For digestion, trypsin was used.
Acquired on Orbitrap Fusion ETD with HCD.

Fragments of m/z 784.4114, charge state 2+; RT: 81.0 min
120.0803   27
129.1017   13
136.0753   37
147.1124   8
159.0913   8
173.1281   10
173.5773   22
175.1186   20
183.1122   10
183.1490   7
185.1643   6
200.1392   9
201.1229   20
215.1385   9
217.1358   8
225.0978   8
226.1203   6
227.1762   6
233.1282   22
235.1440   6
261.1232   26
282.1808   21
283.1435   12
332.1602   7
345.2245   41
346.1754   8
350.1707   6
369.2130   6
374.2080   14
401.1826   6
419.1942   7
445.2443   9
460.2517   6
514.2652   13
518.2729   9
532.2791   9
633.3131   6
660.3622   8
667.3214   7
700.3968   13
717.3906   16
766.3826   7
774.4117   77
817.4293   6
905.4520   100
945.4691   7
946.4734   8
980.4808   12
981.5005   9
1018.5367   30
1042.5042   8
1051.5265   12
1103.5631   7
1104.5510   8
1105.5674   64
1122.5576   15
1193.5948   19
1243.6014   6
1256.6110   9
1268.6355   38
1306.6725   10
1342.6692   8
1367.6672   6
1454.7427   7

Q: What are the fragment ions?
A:
ion	m/z
y1	175.1186
y3	345.2245
y4	460.2517
y6	660.3622
y7	717.3906
y8	774.4117
y9	905.4520
y10	1018.5367
y11	1105.5674
y12	1268.6355
y14	1454.7427
b2	201.1229
b2-H2O	183.1122
b3-H2O	282.1808
b4-H2O	445.2443
b5-H2O	532.2791
a2	173.1281
SVY-H2O internal	332.1602
SVY internal	350.1707
Imm-Y	136.0753

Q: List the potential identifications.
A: ISVYSIMGGSIDGLR 99%

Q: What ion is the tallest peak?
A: At m/z 905.4520: y9, corresponding to the last 9 residues (MGGSIDGLR), charge 1+.

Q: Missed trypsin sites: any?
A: None were missed.

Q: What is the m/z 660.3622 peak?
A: Ion: y6. m/z: 660.3622. Corresponds to the last 6 residues (SIDGLR), charge 1+.

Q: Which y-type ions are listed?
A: y1, y3, y4, y6, y7, y8, y9, y10, y11, y12 and y14.